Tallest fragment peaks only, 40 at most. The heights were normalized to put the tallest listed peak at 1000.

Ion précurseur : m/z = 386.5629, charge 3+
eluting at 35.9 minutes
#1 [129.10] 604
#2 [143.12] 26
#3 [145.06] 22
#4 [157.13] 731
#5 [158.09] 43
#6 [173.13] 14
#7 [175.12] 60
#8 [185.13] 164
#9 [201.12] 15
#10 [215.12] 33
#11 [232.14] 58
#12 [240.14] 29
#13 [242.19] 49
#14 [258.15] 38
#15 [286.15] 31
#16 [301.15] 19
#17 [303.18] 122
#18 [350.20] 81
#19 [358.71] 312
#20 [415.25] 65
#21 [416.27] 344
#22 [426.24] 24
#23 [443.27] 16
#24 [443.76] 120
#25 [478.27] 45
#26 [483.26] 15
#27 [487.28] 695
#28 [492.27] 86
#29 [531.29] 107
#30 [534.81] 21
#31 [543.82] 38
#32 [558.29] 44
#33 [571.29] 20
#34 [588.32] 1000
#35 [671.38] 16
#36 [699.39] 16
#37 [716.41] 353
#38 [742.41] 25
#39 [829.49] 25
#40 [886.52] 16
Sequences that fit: {"ALSGLKGDLAGR": "firm"}
Mods: none
Theoretical neutral mass: 1156.6564 Da
Mass error: +9.0 ppm
Share of listed intensity explained: 84%
Protein: Creatine kinase U-type, mitochondrial (CKMT1A, P12532)
Protein positions: 194-205
Species: Homo sapiens
Observed mass: 1156.667 Da
Residues whose order the peaks leave open: none
Assigned peaks: 145.06: SG internal | 157.13: a2 | 158.09: y1-NH3 | 173.13: LS-CO internal | 175.12: y1 | 185.13: b2 | 201.12: LS internal | 215.12: y2-NH3 | 232.14: y2 | 240.14: LSG-H2O internal | 242.19: LK internal | 258.15: LSG internal | 301.15: KGD internal | 303.18: y3 | 350.20: y7-NH3++ | 358.71: y7++ | 415.25: y8++ | 416.27: y4 | 443.76: y9++ | 478.27: y10-H2O++ | 487.28: y10++ | 531.29: y5 | 534.81: y11-H2O++ | 543.82: y11++ | 571.29: y6-NH3 | 588.32: y6 | 699.39: y7-NH3 | 716.41: y7 | 742.41: b8 | 829.49: y8 | 886.52: y9

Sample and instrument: Sampled organism(s): Homo sapiens. Fragment ions were generated by HCD.